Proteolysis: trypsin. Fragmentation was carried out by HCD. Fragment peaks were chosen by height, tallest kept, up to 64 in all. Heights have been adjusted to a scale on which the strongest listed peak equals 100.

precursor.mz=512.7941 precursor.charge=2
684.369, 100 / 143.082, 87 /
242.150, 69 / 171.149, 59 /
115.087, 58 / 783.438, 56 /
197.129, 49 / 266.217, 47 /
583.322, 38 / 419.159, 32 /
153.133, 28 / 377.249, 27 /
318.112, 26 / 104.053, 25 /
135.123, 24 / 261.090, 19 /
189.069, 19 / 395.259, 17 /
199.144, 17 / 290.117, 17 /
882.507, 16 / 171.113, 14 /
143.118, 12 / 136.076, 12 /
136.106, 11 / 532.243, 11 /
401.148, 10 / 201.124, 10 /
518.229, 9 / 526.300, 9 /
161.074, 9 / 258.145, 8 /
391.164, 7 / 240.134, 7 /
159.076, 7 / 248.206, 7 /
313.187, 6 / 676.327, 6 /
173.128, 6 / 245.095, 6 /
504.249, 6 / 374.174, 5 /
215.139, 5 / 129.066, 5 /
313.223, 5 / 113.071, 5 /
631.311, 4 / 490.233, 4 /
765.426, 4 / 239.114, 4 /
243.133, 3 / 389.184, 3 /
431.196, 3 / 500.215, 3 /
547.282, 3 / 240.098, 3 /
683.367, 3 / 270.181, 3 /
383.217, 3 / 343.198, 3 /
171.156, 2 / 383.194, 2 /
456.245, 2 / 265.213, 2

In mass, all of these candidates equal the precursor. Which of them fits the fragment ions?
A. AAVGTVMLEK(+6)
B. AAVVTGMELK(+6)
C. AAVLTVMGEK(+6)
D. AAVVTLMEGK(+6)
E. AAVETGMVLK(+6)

AAVVTGMELK(+6), option B. Count of matched b and y ions: 8 for A, 10 for B, 5 for C, 7 for D and 6 for E.

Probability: 99%
Ions assigned:
mz,ion
153.133,y1 +K(+6)
266.217,y2 +L
395.259,y3 +E
526.300,y4 +M
583.322,y5 +G
684.369,y6 +T
783.438,y7 +V
882.507,y8 +V
143.082,b2 +AA
242.150,b3 +V
135.123,y1-18
136.106,y1-17
248.206,y2-18
377.249,y3-18
765.426,y7-18
383.217,y7-18^2
115.087,a2
143.118,AV-28 internal
159.076,TG internal
161.074,GM-28 internal
171.113,AV internal
171.149,VV-28 internal
173.128,VT-28 internal
189.069,GM internal
199.144,VV internal
201.124,VT internal
215.139,EL-28 internal
240.134,VTG-18 internal
243.133,EL internal
258.145,VTG internal
261.090,ME internal
270.181,AVV internal
290.117,TGM internal
318.112,GME internal
374.174,MEL internal
389.184,VTGM internal
419.159,TGME internal
431.196,GMEL internal
104.053,Imm-M